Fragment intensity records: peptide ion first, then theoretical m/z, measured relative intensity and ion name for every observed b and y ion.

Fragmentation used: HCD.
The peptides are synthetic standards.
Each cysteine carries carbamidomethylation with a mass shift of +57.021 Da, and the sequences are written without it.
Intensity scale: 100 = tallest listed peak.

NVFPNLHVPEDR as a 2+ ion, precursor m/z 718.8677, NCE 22
175.119=9.0% "y1"
214.119=30.0% "b2"
290.146=12.0% "y2"
361.187=22.0% "b3"
516.241=47.0% "y4"
538.778=91.0% "y9²⁺"
612.312=100.0% "y10²⁺"
615.310=12.0% "y5"
661.846=2.0% "y11²⁺"
685.367=6.0% "b6"
752.369=17.0% "y6"
822.426=8.0% "b7"
921.494=36.0% "b8"
1076.548=83.0% "y9"
1147.589=8.0% "b10"
1223.617=16.0% "y10"
1262.616=2.0% "b11"

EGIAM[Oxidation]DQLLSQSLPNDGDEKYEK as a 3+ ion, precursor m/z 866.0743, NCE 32
147.113=6.0% "y1"
187.071=14.0% "b2"
276.155=3.0% "y2"
300.155=9.0% "b3"
371.193=3.0% "b4"
434.706=2.0% "y7²⁺"
439.219=9.0% "y3"
518.228=2.0% "b5"
549.241=4.0% "y9²⁺"
567.314=10.0% "y4"
597.767=53.0% "y10²⁺"
633.255=3.0% "b6"
654.309=6.0% "y11²⁺"
696.356=15.0% "y5"
697.825=2.0% "y12²⁺"
761.313=7.0% "b7"
805.371=6.0% "y14²⁺"
811.383=3.0% "y6"
861.913=5.0% "y15²⁺"
868.405=21.0% "y7"
874.398=18.0% "b8"
918.455=3.0% "y16²⁺"
982.484=2.0% "y17²⁺"
983.432=10.0% "y8"
987.482=10.0% "b9"
1039.997=6.0% "y18²⁺"
1074.514=3.0% "b10"
1097.475=10.0% "y9"
1149.034=4.0% "y20²⁺"
1194.527=100.0% "y10"
1202.572=1.0% "b11"
1289.604=3.0% "b12"
1307.611=6.0% "y11"
1394.643=9.0% "y12"
1522.702=2.0% "y13"
1609.734=5.0% "y14"
1722.818=1.0% "y15"

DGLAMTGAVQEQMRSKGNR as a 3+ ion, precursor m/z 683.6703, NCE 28
173.056=5.6% "b2"
175.119=4.5% "y1"
286.140=38.2% "b3"
289.162=11.2% "y2"
357.177=31.5% "b4"
488.217=4.5% "b5"
553.280=2.2% "y9²⁺"
589.265=3.4% "b6"
617.309=5.6% "y10²⁺"
666.844=11.2% "y11²⁺"
702.362=11.2% "y12²⁺"
730.873=66.3% "y13²⁺"
781.397=100.0% "y14²⁺"
816.392=2.2% "b9"
846.917=94.4% "y15²⁺"
882.436=84.3% "y16²⁺"

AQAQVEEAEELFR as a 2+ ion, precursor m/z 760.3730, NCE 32
175.119=22.0% "y1"
200.103=98.0% "b2"
271.140=25.0% "b3"
322.187=6.0% "y2"
399.199=9.0% "b4"
435.271=10.0% "y3"
498.267=5.0% "b5"
564.314=12.0% "y4"
627.310=3.0% "b6"
693.357=10.0% "y5"
764.394=32.0% "y6"
893.436=35.0% "y7"
1022.479=100.0% "y8"
1121.547=72.0% "y9"
1249.606=30.0% "y10"
1320.643=63.0% "y11"

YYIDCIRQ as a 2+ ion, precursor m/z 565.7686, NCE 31
147.076=1.0% "y1"
303.178=5.0% "y2"
327.134=20.0% "b2"
416.262=3.0% "y3"
576.292=26.0% "y4"
691.319=61.0% "y5"
804.403=100.0% "y6"
967.467=23.0% "y7"

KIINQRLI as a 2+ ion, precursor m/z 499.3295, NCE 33
132.102=5.0% "y1"
242.186=5.0% "b2"
245.186=2.0% "y2"
377.240=8.0% "b6²⁺"
433.782=10.0% "b7²⁺"
597.372=3.0% "b5"
643.389=5.0% "y5"
753.473=5.0% "b6"
756.473=100.0% "y6"
866.557=2.0% "b7"
869.557=59.0% "y7"

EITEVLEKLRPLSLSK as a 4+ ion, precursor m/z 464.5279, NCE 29
147.113=9.0% "y1"
234.145=5.0% "y2"
243.134=4.0% "b2"
347.229=1.0% "y3"
400.753=2.0% "y7²⁺"
428.606=14.0% "y11³⁺"
434.261=2.0% "y4"
457.295=7.0% "y8²⁺"
461.629=28.0% "y12³⁺"
504.643=23.0% "y13³⁺"
521.343=12.0% "y9²⁺"
538.326=100.0% "y14³⁺"
576.021=1.0% "y15³⁺"
585.864=21.0% "y10²⁺"
642.406=41.0% "y11²⁺"
644.398=4.0% "y6"
691.940=63.0% "y12²⁺"
756.461=9.0% "y13²⁺"

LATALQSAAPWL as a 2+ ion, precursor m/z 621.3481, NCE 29
132.102=23.0% "y1"
185.128=8.0% "b2"
286.176=8.0% "b3"
318.181=21.0% "y2"
357.213=11.0% "b4"
415.234=100.0% "y3"
470.297=8.0% "b5"
486.271=12.0% "y4"
598.356=5.0% "b6"
644.340=4.0% "y6"
685.388=5.0% "b7"
756.425=8.0% "b8"
827.462=24.0% "b9"
924.515=5.0% "b10"
1110.594=3.0% "b11"

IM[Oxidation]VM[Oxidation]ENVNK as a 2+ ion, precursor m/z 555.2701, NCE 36
147.113=47.1% "y1"
261.127=94.1% "b2"
261.156=92.6% "y2"
360.195=16.2% "b3"
360.224=17.7% "y3"
425.210=13.2% "y7²⁺"
474.267=41.2% "y4"
498.728=4.4% "y8²⁺"
507.231=5.9% "b4"
603.310=42.7% "y5"
750.345=73.5% "y6"
849.413=100.0% "y7"
996.449=22.1% "y8"

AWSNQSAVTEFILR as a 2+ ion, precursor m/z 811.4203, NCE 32
175.119=14.0% "y1"
258.124=46.0% "b2"
288.203=11.0% "y2"
345.156=7.0% "b3"
401.287=9.0% "y3"
459.199=5.0% "b4"
548.355=21.0% "y4"
587.257=8.0% "b5"
677.398=15.0% "y5"
778.446=65.0% "y6"
877.514=52.0% "y7"
948.551=55.0% "y8"
1035.583=100.0% "y9"
1163.642=27.0% "y10"
1277.685=25.0% "y11"
1364.717=56.0% "y12"

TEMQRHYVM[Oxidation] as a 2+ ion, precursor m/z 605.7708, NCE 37
166.053=99.0% "y1"
231.098=64.0% "b2"
265.122=15.0% "y2"
392.182=43.0% "b6²⁺"
473.714=35.0% "b7²⁺"
490.726=6.0% "y7²⁺"
523.248=13.0% "b8²⁺"
646.298=45.0% "b5"
721.345=8.0% "y5"
783.357=100.0% "b6"
849.404=8.0% "y6"
946.420=23.0% "b7"
980.444=13.0% "y7"
1045.488=10.0% "b8"

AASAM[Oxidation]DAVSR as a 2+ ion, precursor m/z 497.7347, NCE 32
143.081=49.0% "b2"
175.119=13.0% "y1"
230.114=25.0% "b3"
262.151=31.0% "y2"
301.151=5.0% "b4"
347.663=46.0% "y6²⁺"
361.219=29.0% "y3"
383.182=21.0% "y7²⁺"
426.698=22.0% "y8²⁺"
432.257=43.0% "y4"
462.216=8.0% "y9²⁺"
547.283=100.0% "y5"
563.213=1.0% "b6"
634.250=1.0% "b7"
694.319=84.0% "y6"
765.356=35.0% "y7"
852.388=68.0% "y8"
923.425=5.0% "y9"